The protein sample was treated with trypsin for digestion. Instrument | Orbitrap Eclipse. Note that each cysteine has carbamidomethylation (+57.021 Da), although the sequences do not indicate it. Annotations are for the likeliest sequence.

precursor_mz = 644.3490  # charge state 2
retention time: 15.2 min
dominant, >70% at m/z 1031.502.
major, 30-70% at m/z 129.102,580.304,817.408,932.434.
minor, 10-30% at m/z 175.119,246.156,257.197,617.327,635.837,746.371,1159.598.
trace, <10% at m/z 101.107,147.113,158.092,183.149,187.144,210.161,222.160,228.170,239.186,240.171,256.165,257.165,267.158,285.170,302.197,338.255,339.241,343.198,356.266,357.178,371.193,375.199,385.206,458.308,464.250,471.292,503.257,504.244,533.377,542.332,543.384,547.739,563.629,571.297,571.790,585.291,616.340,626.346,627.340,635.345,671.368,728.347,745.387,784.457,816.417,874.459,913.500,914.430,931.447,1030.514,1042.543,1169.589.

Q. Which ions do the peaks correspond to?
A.
175.119	y(1)
246.156	y(2)
375.199	y(3)
504.244	y(4)
617.327	y(5)
746.371	y(6)
817.408	y(7)
932.434	y(8)
1031.502	y(9)
1159.598	y(10)
580.304	y(10)^2+
257.197	b(2)
356.266	b(3)
471.292	b(4)
542.332	b(5)
671.368	b(6)
784.457	b(7)
913.500	b(8)
1042.543	b(9)
158.092	y(1)-NH3
914.430	y(8)-H2O
571.297	y(10)-H2O^2+
571.790	y(10)-NH3^2+
239.186	b(2)-H2O
240.171	b(2)-NH3
338.255	b(3)-H2O
339.241	b(3)-NH3
101.107	a(1)
635.345	prec-H2O^2+
635.837	prec-NH3^2+
228.170	internal-KV
343.198	internal-KVD

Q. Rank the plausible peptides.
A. KKVDAELQ[+0.9840]EAR 99%